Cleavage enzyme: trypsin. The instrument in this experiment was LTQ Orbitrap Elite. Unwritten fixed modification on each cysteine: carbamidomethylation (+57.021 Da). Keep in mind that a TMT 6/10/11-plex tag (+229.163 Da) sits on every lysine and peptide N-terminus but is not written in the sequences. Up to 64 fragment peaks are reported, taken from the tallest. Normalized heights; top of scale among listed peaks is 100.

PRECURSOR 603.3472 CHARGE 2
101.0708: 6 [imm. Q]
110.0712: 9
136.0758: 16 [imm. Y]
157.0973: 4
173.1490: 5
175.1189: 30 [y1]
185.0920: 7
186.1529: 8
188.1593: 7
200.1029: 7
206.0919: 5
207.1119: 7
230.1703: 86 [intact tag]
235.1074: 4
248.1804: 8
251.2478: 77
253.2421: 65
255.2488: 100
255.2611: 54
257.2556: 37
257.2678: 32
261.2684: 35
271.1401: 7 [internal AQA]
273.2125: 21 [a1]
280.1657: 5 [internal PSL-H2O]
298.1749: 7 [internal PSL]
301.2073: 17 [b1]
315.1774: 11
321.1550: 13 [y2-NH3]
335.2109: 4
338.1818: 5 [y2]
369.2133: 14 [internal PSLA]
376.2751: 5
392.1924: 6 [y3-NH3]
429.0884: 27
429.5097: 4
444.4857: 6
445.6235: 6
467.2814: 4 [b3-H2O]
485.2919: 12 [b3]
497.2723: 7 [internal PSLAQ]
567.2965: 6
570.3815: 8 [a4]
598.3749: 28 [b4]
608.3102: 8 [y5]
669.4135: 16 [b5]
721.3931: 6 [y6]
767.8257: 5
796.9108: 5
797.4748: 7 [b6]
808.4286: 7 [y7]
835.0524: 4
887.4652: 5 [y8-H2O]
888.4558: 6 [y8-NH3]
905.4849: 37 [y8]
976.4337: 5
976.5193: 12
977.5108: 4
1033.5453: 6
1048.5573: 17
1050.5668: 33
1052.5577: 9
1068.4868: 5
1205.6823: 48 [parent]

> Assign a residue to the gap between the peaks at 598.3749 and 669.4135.
The gap is 71.0386, which matches alanine (A), residue mass 71.0371.

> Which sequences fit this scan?
APSLAQAYR
Match confidence: almost certain

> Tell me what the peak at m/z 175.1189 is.
m/z 175.1189 is due to y1, that is, the last residue (R), charge 1+.

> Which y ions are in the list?
y1, y2, y5, y6, y7 and y8.